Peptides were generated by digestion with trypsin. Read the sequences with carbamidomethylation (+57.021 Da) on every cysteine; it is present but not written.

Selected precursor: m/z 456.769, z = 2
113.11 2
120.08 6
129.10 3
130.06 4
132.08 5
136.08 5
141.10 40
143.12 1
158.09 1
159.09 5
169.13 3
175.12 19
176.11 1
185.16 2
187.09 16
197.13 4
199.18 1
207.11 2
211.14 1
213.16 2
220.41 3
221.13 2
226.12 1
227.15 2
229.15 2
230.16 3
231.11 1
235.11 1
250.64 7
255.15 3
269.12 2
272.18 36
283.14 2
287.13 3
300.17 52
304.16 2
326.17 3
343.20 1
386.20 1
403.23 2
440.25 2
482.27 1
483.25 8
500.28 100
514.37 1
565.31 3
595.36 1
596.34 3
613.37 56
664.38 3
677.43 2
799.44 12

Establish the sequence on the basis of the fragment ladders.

The precursor m/z of 456.769 at charge 2+ translates to a neutral mass of 911.523 Da.

y series, C-terminal residue first, counted from water plus a proton (19.018):
y1 175.12: +156.10 = R
y2 304.16: +129.04 = E
y3 403.23: +99.07 = V
y4 500.28: +97.05 = P
y5 613.37: +113.09 = L/I
y6 799.44: +186.07 = W
Interval from the last y ion to the full peptide (MH+): 113.09 = L/I

The match is the peptide LWIPVER. Its calculated mass is 911.523 Da. The ladders do not distinguish L from I.

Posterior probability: 0.99
Peak assignments: 175.12 is y_1 | 304.16 is y_2 | 403.23 is y_3 | 500.28 is y_4 | 250.64 is y_4^2 | 613.37 is y_5 | 799.44 is y_6 | 300.17 is b_2 | 158.09 is y_1-17 | 287.13 is y_2-17 | 386.20 is y_3-17 | 482.27 is y_4-18 | 483.25 is y_4-17 | 595.36 is y_5-18 | 596.34 is y_5-17 | 272.18 is a_2 | 169.13 is int(PV-28) | 197.13 is int(PV) | 211.14 is int(IP) | 326.17 is int(PVE) | 159.09 is immonium W